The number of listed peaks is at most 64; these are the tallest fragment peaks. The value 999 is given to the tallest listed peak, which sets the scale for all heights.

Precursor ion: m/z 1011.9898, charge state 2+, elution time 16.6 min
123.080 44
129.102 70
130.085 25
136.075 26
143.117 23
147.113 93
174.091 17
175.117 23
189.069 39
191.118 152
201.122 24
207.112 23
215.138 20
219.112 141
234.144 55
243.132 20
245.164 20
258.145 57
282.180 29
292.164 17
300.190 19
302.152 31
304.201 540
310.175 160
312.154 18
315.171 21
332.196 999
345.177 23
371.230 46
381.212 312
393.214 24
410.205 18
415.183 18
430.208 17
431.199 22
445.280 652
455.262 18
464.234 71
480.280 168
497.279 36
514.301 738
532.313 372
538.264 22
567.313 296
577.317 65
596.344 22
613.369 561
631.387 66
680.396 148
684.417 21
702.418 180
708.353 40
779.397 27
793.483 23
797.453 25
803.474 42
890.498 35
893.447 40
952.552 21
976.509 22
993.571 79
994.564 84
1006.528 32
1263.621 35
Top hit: MGLEDTLEQLNAMITESK [high, 90%]
Mods: none
Elemental formula: C84H143N21O32S2
Precursor mass error: +0.1 ppm
Share of listed intensity explained: 9%
Cleavages seen: 11 of 17
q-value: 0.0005
Neutral mass: 2021.965 Da
Labelled peaks:
y1	147.113
y2	234.144
y4	464.234
y5	577.317
y6	708.353
y7	779.397
y9	1006.528
y11	1263.621
b2	189.069
b3	302.152
b4	431.199
y1-H2O	129.102
y1-NH3	130.085
y3-H2O	345.177

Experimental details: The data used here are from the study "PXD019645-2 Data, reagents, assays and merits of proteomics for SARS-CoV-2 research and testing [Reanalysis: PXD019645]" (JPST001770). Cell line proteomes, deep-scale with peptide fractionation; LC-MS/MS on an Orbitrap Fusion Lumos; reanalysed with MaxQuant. Cleavage enzyme: trypsin. Mass spectrometer used: Orbitrap Fusion Lumos.